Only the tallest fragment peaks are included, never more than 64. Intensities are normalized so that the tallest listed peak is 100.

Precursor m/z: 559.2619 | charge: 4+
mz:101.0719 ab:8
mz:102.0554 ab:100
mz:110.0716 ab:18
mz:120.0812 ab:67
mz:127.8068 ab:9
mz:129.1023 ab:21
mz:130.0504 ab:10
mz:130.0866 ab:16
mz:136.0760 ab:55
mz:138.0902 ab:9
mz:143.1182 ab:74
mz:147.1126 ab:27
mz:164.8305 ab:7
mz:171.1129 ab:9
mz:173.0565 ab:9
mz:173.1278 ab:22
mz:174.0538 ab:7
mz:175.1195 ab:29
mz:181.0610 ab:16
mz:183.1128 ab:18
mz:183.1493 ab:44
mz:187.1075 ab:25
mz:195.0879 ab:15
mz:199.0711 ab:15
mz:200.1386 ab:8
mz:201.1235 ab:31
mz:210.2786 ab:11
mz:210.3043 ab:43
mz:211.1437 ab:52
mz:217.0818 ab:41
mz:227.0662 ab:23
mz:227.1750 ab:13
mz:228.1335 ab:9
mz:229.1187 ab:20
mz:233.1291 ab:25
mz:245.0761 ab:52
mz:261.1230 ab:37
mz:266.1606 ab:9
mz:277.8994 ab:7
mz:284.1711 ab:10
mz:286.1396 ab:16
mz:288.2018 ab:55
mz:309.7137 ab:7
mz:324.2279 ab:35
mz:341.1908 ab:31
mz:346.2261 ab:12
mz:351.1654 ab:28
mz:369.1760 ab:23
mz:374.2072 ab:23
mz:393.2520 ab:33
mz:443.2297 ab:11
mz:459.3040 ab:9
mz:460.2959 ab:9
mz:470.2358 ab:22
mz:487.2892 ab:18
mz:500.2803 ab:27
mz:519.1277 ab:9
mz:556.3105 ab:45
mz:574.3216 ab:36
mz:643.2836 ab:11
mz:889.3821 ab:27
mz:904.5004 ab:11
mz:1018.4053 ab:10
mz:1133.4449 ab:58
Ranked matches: {"YPIISIEDGLDENDW(kyn)EGHK": "85%"}
PTMs: oxidation to kynurenine on W15
Calculated mass: 2233.0175 Da
Explained intensity: 40%
Bonds covered: 10 of 18
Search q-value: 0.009
Protein: Enolase (eno, P37869)
Residues: 281-299
Neutral mass: 2233.018 Da
Order not fixed by the main ion series: Y1-P2, I6-L10, D11-E12, N13-W15
Assigned peaks:
  102.0554 imm E
  110.0716 imm H
  129.1023 y1-H2O
  130.0866 y1-NH3
  136.0760 imm Y
  147.1126 y1
  233.1291 a2
  261.1230 b2
  266.1606 y2-H2O
  284.1711 y2
  286.1396 internal-DGL
  324.2279 internal-PII
  341.1908 y3
  374.2072 b3
  470.2358 y4
  487.2892 b4
  556.3105 b5-H2O
  574.3216 b5
  643.2836 y5-NH3
  889.3821 y7
  1133.4449 y9

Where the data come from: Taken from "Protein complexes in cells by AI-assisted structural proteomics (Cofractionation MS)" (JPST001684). In terms of species, the sample is from Bacillus subtilis subsp. subtilis str. 168. Sample details: strain: 168. The peptides come from proteins digested with trypsin. Note that the instrument was Q Exactive.